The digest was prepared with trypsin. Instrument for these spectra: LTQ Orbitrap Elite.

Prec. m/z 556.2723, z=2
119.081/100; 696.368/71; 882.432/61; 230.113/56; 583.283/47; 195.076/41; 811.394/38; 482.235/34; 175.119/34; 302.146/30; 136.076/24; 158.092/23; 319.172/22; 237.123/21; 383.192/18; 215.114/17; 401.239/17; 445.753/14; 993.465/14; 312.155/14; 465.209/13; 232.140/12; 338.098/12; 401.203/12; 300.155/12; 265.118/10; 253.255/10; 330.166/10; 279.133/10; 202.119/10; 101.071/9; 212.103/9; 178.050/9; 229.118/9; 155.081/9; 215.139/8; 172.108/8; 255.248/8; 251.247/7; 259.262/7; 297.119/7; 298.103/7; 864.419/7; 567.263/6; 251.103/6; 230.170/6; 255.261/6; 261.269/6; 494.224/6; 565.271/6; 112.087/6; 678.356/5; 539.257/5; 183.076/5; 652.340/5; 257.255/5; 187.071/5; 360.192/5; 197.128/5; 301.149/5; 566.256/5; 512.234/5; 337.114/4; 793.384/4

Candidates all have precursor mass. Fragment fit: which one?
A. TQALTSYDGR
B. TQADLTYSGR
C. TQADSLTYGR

B. Matching the b and y ions to the spectrum gives 6 for A, 10 for B and 7 for C.

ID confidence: near certain
Explained peaks: 175.119 y1, 232.140 y2, 319.172 y3, 482.235 y4, 583.283 y5, 696.368 y6, 811.394 y7, 882.432 y8, 230.113 b2, 301.149 b3, 158.092 y1-NH3, 215.114 y2-NH3, 302.146 y3-NH3, 465.209 y4-NH3, 565.271 y5-H2O, 566.256 y5-NH3, 678.356 y6-H2O, 864.419 y8-H2O, 993.465 y9-NH3, 212.103 b2-H2O, 512.234 b5-NH3, 202.119 a2, 187.071 AD internal, 197.128 LT-H2O internal, 215.139 LT internal, 229.118 DL internal, 237.123 TY-CO internal, 251.103 YS internal, 265.118 TY internal, 300.155 ADL internal, 312.155 DLT-H2O internal, 330.166 DLT internal, 401.203 ADLT internal, 101.071 immonium Q, 112.087 immonium R-NH3, 136.076 immonium Y